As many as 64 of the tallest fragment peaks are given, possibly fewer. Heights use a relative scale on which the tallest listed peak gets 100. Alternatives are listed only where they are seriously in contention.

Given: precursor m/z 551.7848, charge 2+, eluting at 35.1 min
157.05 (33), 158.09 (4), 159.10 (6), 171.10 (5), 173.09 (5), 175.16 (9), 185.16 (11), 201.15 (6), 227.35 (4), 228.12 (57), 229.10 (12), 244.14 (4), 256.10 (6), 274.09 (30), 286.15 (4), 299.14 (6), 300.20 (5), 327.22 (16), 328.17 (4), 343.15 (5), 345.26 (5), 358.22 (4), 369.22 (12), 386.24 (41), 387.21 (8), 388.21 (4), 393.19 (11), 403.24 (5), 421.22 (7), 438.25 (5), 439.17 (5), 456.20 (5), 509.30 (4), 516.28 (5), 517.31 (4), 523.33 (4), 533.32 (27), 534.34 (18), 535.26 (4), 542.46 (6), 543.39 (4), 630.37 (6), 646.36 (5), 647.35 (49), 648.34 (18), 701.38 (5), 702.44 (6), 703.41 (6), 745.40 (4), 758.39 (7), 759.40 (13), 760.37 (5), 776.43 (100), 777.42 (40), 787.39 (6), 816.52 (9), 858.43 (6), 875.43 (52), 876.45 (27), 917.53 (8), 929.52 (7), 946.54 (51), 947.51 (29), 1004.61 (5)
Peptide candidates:
- [+43.0058]-LAVENFPNR 0.80
- [+43.0058]-IAVENFPNR 0.05
The sequence fits with Ile and with Leu.
Precursor neutral mass: 1101.555 Da
Ion assignments (best match): 175.16 y1; 386.24 y3; 533.32 y4; 647.35 y5; 776.43 y6; 875.43 y7; 946.54 y8; 157.05 b1; 228.12 b2; 327.22 b3; 456.20 b4; 369.22 y3-NH3; 516.28 y4-NH3; 630.37 y5-NH3; 758.39 y6-H2O; 759.40 y6-NH3; 858.43 y7-NH3; 929.52 y8-NH3; 299.14 a3; 387.21 y3 isotope; 648.34 y5 isotope; 760.37 y6-NH3 isotope; 777.42 y6 isotope; 876.45 y7 isotope; 947.51 y8 isotope

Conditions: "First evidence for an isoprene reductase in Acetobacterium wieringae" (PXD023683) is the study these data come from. An anaerobic enrichment culture dominated by Acetobacterium wieringae (with a minor Comamonas sp.) was grown on H2/bicarbonate with or without isoprene to find proteins involved in isoprene reduction to methylbutene. Label-free comparative metaproteomics of replicate cultures from both conditions was combined with metagenome-assembled genomes. The sample: organism: enrichment culture (Acetobacterium wieringae and Comamonas sp.); material: cells; medium: H2/bicarbonate minimal medium; treatment: no isoprene; time: 10 days. The digestion used trypsin. Acquisition details: instrument Orbitrap Fusion Lumos, fragmentation HCD. Fragment masses are of low resolution, good to about 0.5 m/z.